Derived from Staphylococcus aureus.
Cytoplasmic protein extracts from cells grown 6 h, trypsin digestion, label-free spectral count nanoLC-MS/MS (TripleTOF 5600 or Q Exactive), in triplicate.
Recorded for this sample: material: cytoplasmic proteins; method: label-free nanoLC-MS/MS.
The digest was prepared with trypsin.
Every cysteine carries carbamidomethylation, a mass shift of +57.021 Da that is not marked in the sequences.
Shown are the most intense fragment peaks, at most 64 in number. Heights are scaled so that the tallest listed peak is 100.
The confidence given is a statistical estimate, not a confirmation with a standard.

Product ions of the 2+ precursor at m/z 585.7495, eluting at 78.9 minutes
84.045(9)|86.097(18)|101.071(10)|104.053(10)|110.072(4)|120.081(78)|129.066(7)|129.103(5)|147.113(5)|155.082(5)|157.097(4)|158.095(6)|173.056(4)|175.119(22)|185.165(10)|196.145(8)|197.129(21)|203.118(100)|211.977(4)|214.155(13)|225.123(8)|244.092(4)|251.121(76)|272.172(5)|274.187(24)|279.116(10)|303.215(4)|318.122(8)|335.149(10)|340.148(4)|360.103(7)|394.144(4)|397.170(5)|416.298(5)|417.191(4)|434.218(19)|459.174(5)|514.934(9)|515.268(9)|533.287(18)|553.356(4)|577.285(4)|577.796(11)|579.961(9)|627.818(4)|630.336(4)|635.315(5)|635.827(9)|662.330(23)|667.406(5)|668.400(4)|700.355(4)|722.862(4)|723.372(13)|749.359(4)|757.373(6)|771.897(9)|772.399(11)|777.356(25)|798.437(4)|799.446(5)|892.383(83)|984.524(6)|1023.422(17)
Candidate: FMDDEVVCR (99%)
Modified residues: only the fixed ones | Calculated mass: 1169.4845 Da | Matched intensity: 50% | Backbone bonds with an ion: 8 of 8 | Source protein: DNA-directed RNA polymerase subunit beta (rpoB, Q932F8) | Residues: 586-594 | Neutral mass: 1169.484 Da | Stretches of unproven order: none
Peak labels: 175.12: y1, 335.15: y2, 434.22: y3, 533.29: y4, 662.33: y5, 777.36: y6, 892.38: y7, 1023.42: y8, 279.12: b2, 394.14: b3, 318.12: y2-NH3, 417.19: y3-NH3, 251.12: a2, 360.10: internal DDE, 459.17: internal DDEV, 84.05: E-H2O immonium, 104.05: M immonium, 120.08: F immonium